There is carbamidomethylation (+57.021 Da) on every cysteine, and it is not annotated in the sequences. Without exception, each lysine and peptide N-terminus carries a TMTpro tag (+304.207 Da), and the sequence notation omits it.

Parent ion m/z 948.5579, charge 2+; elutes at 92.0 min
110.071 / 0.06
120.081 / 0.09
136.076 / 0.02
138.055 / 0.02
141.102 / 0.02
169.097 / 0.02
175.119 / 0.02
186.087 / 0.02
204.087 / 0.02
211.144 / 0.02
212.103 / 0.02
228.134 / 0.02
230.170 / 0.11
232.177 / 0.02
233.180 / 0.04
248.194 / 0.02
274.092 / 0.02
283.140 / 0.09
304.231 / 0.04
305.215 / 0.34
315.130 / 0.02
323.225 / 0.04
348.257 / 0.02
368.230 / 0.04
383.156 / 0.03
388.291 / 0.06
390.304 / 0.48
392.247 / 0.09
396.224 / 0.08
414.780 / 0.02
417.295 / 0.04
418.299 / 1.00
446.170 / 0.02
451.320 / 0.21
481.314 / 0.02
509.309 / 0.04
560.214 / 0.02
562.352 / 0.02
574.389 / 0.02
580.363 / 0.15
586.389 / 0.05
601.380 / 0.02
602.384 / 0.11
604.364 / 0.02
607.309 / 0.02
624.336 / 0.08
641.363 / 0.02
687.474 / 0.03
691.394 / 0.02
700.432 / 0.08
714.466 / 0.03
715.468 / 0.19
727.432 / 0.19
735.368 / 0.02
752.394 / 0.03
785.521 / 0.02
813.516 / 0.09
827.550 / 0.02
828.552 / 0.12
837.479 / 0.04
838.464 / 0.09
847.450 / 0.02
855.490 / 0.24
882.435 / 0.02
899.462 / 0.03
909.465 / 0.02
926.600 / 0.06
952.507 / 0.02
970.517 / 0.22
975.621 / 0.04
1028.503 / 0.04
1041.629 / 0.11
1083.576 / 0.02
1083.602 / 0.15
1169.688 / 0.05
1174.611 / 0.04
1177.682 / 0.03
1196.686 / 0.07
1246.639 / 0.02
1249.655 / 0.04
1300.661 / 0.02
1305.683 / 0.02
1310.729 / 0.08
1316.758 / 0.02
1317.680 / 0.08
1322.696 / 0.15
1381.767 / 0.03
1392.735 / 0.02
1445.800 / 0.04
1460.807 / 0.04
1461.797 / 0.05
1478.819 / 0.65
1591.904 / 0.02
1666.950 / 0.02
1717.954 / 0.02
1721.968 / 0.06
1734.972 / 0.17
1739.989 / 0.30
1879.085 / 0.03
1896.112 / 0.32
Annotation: y1 +K at 451.32 | y2 +E at 580.36 | y3 +F at 727.43 | y4 +Q at 855.49 | y5 +D at 970.52 | y6 +L at 1083.60 | y7 +L at 1196.69 | y8 +N at 1310.73 | y9 +A at 1381.77 | y10 +P at 1478.82 | b1 +L at 418.30 | b3 +PA at 586.39 | b4 +N at 700.43 | b5 +L at 813.52 | b6 +L at 926.60 | b7 +D at 1041.63 | b8 +Q at 1169.69 | b9 +F at 1316.76 | b10 +E at 1445.80 | y2-H2O at 562.35 | y4-H2O at 837.48 | y4-NH3 at 838.46 | y5-H2O at 952.51 | y10-H2O at 1460.81 | y10-NH3 at 1461.80 | a1 at 390.30 | a5 at 785.52 | parent at 1896.11 | int. PA-CO at 141.10 | int. PA at 169.10 | int. AN at 186.09 | int. NL at 228.13 | int. PAN at 283.14 | int. PANL at 396.22 | int. PANLL at 509.31 | int. PANLLD at 624.34 | imm(F) at 120.08 | intact tag at 305.22
Proposed sequence: LPANLLDQFEK (uncertain, 60%); or IPANLLDQFEK (outside chance, 35%)

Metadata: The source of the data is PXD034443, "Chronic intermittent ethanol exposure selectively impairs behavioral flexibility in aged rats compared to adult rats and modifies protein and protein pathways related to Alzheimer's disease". The sample under study is from Rattus norvegicus. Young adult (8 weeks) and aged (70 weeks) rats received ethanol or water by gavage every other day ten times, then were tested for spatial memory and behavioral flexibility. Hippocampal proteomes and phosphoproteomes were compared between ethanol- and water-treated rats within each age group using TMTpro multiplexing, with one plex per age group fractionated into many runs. Recorded for this sample: material: hippocampus; time: young adult (8 weeks old at start); tmt mix: ethanol gavage and water gavage rats; fraction: 11. enzyme=trypsin. Instrument: Q Exactive HF.